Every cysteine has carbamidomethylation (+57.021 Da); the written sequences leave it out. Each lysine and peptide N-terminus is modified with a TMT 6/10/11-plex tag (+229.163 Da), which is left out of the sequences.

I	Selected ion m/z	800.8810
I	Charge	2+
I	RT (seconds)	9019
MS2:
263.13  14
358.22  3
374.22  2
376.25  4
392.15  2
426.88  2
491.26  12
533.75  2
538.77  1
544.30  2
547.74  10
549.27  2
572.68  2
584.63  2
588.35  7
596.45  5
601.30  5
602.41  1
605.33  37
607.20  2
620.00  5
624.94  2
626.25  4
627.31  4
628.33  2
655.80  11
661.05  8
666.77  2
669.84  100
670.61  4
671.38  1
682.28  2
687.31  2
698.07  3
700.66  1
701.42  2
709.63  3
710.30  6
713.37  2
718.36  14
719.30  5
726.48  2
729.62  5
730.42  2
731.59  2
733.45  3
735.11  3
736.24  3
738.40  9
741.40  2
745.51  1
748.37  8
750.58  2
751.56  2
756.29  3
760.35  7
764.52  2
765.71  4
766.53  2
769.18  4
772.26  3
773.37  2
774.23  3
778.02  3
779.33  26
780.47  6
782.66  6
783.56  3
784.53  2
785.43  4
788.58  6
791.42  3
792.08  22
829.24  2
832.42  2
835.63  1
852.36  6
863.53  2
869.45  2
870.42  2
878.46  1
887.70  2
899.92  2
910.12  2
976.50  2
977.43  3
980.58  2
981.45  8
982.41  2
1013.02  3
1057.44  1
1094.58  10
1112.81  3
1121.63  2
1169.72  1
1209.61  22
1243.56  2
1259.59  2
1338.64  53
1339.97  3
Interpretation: QWGHNELDEPF - 0.99
Modifications: only the fixed ones | Formula: C70[13C]4H102N17[15N]O22 | Monoisotopic mass: 1599.7521 Da | Matched intensity: 57% | Cleavages seen: 9 of 10 | Cleavage: one end was not made by the enzyme
Assigned peaks:
263.13 y2
358.22 b1
392.15 y3
491.26 b6(2+)
547.74 b7(2+)
601.30 b3
602.41 b3+i
605.33 b8(2+)
669.84 b9(2+)
710.30 a4
718.36 b10(2+)
738.40 b4
792.08 precursor-H2O(2+)
852.36 b5
981.45 b6
1094.58 b7
1209.61 b8
1243.56 y10
1338.64 b9

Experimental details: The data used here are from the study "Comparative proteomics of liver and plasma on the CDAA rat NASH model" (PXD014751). This sample is of Rattus norvegicus origin. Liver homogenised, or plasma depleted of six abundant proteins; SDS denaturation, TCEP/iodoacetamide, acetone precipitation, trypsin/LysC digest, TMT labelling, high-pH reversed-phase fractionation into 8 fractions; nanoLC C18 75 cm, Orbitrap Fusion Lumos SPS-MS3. Sample conditions: strain: Han Wistar (RjHan:WI); time: 12 weeks on diet; diet: CDAA and CSAA animals mixed in one TMT plex. enzyme=trypsin. Recorded with CID fragmentation (instrument: Orbitrap Fusion Lumos). MS2 resolution: low (0.5 m/z tolerance).